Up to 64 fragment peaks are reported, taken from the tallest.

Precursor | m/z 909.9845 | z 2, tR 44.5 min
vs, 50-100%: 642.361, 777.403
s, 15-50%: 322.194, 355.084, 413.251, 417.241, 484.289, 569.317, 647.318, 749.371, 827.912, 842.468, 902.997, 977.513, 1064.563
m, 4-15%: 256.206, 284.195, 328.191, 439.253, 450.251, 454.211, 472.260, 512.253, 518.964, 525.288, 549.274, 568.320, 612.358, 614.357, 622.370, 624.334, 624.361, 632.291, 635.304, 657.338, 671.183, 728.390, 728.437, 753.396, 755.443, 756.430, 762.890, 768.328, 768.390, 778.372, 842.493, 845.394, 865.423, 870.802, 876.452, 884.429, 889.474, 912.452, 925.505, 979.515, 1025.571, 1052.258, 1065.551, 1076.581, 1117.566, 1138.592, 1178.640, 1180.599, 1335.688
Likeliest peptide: (+57.02)-LLEATGISTVPGSGFGQK [long shot]
Neutral mass: 1817.954 Da
Labelled peaks:
777.40,y8+
977.51,y10+
842.47,b8+
755.44,b7+
624.33,b6-H2O+
284.20,b2+
1178.64,b12-H2O+
256.21,a2+
768.39,y16++
925.51,b9-H2O+
876.45,y9+
1335.69,y14+

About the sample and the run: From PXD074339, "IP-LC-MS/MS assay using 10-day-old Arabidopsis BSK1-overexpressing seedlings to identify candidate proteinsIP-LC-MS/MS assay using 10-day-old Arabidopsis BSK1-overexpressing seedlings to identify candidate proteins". Sample organism: Arabidopsis thaliana. Digestion was done with trypsin. Fragmentation was carried out by CID, with timsTOF Pro as the instrument.